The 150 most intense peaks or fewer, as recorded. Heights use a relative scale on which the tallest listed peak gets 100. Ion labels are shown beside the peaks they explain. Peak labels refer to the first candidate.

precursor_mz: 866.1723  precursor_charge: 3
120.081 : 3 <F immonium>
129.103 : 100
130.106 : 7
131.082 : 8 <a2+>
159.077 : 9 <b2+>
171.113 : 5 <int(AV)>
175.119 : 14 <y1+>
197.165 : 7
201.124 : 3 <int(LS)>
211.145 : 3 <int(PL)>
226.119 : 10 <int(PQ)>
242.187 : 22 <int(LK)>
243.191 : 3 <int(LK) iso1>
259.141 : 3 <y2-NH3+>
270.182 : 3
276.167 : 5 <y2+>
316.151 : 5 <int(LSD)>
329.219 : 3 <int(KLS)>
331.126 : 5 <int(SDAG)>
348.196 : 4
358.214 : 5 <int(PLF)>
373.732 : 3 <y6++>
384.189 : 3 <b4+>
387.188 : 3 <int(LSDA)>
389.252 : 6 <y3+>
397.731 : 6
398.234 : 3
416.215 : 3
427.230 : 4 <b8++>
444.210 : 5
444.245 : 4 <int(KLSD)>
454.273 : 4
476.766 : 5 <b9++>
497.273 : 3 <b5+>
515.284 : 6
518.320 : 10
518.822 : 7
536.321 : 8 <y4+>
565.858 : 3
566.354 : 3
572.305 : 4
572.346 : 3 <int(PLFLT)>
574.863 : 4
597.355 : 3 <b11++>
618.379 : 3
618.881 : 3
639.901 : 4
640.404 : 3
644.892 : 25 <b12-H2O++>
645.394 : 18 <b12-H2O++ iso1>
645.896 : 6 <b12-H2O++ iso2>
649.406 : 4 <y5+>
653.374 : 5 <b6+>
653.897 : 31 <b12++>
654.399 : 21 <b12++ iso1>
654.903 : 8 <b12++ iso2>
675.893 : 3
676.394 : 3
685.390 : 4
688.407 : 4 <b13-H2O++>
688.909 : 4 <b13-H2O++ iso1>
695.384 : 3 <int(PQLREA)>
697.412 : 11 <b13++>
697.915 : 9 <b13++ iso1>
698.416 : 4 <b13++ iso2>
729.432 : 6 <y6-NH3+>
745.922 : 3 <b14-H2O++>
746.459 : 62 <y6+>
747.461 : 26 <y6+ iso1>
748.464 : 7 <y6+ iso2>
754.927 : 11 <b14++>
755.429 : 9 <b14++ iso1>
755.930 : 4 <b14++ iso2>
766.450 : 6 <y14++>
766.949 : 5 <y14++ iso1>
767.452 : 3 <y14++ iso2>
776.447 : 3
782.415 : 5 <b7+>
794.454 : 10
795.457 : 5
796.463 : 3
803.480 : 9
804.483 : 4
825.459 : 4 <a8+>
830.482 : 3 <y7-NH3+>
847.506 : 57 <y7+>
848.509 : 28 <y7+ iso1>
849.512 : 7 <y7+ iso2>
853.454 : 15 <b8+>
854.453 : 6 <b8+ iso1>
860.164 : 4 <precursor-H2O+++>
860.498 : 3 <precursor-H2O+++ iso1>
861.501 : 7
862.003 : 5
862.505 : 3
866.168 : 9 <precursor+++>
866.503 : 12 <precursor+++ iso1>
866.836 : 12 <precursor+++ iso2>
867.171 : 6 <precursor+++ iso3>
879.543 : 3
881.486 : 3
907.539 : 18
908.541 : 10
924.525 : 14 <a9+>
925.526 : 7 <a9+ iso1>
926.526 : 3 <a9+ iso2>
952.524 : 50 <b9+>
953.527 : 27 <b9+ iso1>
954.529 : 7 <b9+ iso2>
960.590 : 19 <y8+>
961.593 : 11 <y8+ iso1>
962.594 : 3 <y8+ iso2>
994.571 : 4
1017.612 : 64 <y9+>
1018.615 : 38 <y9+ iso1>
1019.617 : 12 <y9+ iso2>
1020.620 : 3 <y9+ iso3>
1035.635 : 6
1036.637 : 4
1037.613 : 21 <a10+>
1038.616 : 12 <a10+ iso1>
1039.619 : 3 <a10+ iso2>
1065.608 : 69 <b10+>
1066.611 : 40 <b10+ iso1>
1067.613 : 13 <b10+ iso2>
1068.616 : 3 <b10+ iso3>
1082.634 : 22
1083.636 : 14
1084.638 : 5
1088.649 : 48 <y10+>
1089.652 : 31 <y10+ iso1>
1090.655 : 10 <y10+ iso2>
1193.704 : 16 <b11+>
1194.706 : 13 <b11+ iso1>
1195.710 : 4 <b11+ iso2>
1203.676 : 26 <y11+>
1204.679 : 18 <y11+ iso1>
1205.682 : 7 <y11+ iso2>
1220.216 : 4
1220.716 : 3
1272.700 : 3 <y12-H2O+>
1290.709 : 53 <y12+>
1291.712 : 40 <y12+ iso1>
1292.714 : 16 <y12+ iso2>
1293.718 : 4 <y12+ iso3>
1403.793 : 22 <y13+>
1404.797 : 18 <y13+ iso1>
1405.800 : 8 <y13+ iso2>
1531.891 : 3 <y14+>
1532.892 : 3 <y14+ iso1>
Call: ASPQLREAVLKLSDAGITPLFLTR
Reliability: 0.99
Mods: none
Calculated mass: 2595.4748 Da
Bond coverage: 21 of 23
From protein: Collagen alpha-3(VI) chain (COL6A3, P12111)
Species: Homo sapiens
Order taken from the database: A1-S2, P3-Q4

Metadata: The analysed material came from Homo sapiens. Sample details: clinical group: histologically normal; time: adult; material: rectum; extract: basic reversed-phase peptide fractionation; method: basic reversed-phase fractionation, LTQ Orbitrap Elite; fraction: 14. Digestion was done with trypsin. How were the ions fragmented? By HCD.